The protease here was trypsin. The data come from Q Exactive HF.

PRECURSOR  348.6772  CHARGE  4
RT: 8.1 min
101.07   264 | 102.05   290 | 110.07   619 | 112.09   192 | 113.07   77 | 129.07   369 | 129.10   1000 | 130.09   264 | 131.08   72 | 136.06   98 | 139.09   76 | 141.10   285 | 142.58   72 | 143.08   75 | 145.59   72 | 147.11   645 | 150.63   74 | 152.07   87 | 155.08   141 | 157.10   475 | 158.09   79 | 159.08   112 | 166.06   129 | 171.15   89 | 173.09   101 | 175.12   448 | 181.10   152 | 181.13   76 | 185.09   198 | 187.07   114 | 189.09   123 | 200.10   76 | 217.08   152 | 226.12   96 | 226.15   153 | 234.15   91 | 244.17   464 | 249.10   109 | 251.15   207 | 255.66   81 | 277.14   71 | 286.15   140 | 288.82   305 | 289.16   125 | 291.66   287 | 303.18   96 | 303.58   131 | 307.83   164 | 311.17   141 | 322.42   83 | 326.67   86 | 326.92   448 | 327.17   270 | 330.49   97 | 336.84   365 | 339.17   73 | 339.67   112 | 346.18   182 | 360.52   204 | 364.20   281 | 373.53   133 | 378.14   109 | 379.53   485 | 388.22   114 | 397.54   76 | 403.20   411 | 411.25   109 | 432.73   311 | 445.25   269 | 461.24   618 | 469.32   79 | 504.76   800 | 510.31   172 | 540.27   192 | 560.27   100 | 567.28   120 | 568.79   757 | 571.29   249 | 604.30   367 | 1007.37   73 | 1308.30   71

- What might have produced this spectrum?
  SPAGASGHRPGAGGGR, very high

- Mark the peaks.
  101.07 is internal-AG-CO | 110.07 is immonium H | 112.09 is immonium R-NH3 | 129.07 is internal-AG | 131.08 is internal-AS-CO | 155.08 is internal-PG | 157.10 is a2 | 158.09 is y1-NH3 | 159.08 is internal-AS | 175.12 is y1 | 185.09 is b2 | 200.10 is internal-AGA | 226.12 is internal-PAG | 286.15 is y7^2 | 288.82 is y9^3 | 289.16 is y3 | 307.83 is y10^3 | 326.92 is y15^4 | 327.17 is y15^4 M+1 | 336.84 is y11^3 | 346.18 is y4 | 360.52 is y12^3 | 364.20 is y8^2 | 379.53 is y13^3 | 403.20 is y14^3 | 432.73 is y9^2 | 461.24 is y10^2 | 504.76 is y11^2 | 540.27 is y12^2 | 560.27 is y13-NH3^2 | 568.79 is y13^2 | 571.29 is y7 | 604.30 is y14^2